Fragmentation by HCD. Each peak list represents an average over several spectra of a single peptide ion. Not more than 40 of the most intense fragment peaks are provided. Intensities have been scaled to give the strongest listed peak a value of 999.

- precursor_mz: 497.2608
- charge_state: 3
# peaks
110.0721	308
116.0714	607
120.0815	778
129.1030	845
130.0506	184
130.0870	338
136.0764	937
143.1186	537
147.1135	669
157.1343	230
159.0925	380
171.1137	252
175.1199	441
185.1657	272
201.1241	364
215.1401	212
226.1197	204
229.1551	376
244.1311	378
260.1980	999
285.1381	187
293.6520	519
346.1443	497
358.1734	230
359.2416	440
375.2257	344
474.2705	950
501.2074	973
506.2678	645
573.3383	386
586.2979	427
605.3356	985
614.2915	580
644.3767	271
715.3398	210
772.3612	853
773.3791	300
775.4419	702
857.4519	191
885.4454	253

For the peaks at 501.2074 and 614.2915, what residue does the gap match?
The residue mass of leucine or isoleucine (L/I) is 113.0841, which matches the gap of 113.0841.

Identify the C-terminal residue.
K (lysine).

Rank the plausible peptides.
DDRNITGIVMDLK 0.99

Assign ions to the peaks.
y2 260.1980 | y5 605.3356 | b4 501.2074 | b7 772.3612 | y1-H2O 129.1030 | y7 775.4419 | y1 147.1135 | y4 506.2678 | b5 614.2915 | internal GI-CO 143.1186 | internal VMD 346.1443 | a5 586.2979 | y3 375.2257 | y1-NH3 130.0870 | b8 885.4454 | internal GI 171.1137 | b6^2+ 358.1734 | internal IT 215.1401 | b6 715.3398 | a8 857.4519

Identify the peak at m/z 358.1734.
The peak at m/z 358.1734 is assigned to b6^2+, which represents the first 6 residues (DDRNIT), charge 2+.